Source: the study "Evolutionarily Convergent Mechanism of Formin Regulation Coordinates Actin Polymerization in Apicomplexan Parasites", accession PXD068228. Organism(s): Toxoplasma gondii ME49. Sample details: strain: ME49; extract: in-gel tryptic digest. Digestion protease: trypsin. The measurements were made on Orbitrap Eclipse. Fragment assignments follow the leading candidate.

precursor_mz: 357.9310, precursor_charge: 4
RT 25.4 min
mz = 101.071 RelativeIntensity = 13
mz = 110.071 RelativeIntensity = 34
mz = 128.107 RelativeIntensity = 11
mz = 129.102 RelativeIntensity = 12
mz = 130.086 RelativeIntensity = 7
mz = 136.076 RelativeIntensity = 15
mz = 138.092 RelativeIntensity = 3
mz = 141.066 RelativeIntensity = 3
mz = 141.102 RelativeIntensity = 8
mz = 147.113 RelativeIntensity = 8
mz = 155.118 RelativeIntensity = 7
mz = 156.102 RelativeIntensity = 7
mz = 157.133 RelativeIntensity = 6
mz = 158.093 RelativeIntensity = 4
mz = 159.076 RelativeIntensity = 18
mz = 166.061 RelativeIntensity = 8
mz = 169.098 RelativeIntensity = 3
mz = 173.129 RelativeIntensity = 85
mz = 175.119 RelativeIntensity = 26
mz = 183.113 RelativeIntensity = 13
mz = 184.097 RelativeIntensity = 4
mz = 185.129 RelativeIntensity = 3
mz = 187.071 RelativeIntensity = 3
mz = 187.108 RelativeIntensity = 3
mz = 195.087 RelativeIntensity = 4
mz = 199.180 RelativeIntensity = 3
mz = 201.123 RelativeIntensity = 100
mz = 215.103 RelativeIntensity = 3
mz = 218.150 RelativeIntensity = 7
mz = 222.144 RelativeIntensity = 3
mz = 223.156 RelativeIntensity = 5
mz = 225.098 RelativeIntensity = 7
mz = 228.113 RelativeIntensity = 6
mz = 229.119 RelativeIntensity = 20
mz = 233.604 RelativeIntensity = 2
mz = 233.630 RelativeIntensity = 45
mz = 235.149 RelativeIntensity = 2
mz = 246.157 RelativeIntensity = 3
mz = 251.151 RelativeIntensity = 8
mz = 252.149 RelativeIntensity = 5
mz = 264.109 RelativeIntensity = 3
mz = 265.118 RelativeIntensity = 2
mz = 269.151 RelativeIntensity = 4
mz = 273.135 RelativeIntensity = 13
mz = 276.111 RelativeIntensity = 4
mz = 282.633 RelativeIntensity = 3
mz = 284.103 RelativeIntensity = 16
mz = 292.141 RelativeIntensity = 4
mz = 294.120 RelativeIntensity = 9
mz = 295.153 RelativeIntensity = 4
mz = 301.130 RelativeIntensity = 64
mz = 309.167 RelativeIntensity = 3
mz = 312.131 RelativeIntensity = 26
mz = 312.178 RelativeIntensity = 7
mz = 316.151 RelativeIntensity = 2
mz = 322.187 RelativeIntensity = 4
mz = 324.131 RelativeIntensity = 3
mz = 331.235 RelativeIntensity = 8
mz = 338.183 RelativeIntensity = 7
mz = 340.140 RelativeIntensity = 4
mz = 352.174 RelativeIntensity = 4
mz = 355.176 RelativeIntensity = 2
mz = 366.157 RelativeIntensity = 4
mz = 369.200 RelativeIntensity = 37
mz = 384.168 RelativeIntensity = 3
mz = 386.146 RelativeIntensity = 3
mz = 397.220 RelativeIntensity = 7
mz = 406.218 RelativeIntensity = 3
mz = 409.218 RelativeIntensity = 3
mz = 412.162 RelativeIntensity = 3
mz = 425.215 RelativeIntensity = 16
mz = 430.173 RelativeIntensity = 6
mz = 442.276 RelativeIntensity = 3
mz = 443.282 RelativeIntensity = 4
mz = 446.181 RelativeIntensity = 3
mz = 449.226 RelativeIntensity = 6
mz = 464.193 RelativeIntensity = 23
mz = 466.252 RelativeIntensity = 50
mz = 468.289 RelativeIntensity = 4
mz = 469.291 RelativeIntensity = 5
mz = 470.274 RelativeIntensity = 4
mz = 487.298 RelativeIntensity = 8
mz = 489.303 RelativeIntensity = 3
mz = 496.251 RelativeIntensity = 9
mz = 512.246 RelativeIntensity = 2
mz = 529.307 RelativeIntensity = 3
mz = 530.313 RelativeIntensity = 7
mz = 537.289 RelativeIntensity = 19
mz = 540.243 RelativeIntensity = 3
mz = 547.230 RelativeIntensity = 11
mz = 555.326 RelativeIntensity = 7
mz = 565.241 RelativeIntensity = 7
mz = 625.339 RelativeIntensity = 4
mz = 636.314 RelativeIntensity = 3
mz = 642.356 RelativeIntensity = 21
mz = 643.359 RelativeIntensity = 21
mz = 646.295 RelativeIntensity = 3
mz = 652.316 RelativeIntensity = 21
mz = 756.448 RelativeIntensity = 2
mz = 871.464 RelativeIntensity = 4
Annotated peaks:
b2: 301.130
y4: 466.252
y4^2: 233.630
y3: 369.200
Imm-H: 110.071
y1: 175.119
b3: 464.193
y6: 652.316
y5: 537.289
Imm-Y: 136.076
a2: 273.135
b4-H2O: 547.230
b4: 565.241
y2: 312.178
y4-NH3: 449.226
y2-NH3: 295.153
y3-NH3: 352.174
int PGH: 292.141
y5^2: 269.151
y1-NH3: 158.093
b5-H2O: 646.295
b3-H2O: 446.181
Assignment: YHYTVIDAPGHR
Match probability: 99%
Modifications: none | Elemental formula: C65H93N19O18 | Matched intensity: 38% | Bonds covered: 9 of 11 | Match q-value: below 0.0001 | Protein: Elongation factor 1-alpha (TGME49_286420, A0A125YKL3) | Species: Toxoplasma gondii | Observed mass: 1427.695 Da